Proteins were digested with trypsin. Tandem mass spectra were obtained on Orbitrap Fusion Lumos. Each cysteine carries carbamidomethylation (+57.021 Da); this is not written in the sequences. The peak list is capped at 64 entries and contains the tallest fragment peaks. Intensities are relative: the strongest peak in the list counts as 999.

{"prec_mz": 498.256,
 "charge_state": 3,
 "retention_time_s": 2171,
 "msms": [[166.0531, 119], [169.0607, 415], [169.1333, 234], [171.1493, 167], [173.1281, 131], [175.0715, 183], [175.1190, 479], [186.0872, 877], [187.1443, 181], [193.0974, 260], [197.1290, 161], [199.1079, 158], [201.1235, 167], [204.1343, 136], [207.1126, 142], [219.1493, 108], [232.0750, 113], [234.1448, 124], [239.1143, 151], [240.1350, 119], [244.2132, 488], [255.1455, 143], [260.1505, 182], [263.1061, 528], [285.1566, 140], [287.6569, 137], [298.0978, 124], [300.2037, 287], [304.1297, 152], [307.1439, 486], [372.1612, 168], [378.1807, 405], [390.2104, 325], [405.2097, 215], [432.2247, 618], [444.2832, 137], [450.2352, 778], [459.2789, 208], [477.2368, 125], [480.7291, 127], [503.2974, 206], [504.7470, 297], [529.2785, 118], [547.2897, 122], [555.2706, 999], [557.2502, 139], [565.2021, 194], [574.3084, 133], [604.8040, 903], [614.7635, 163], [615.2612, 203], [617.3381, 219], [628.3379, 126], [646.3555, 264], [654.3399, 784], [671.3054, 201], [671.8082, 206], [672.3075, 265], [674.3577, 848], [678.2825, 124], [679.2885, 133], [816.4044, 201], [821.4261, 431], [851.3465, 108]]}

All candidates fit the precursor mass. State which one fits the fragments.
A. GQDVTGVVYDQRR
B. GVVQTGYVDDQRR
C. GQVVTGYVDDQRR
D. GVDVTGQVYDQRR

C, that is, GQVVTGYVDDQRR.

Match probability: 99%
Interpreted peaks:
* 169.0607 = b2-NH3
* 175.1190 = y1
* 186.0872 = b2
* 285.1566 = b3
* 287.6569 = y4^2
* 459.2789 = y3
* 504.7470 = y8^2
* 555.2706 = y9^2
* 574.3084 = y4
* 604.8040 = y10^2
* 654.3399 = y11^2
* 672.3075 = y5-NH3
Apparently also in the isolation window: KGYTPVLDCHTSHIACK (4+, m/z 497.49): y2 307.1439, y3 378.1807, b4 450.2352, b5 547.2897, b6 646.3555, y7 816.4044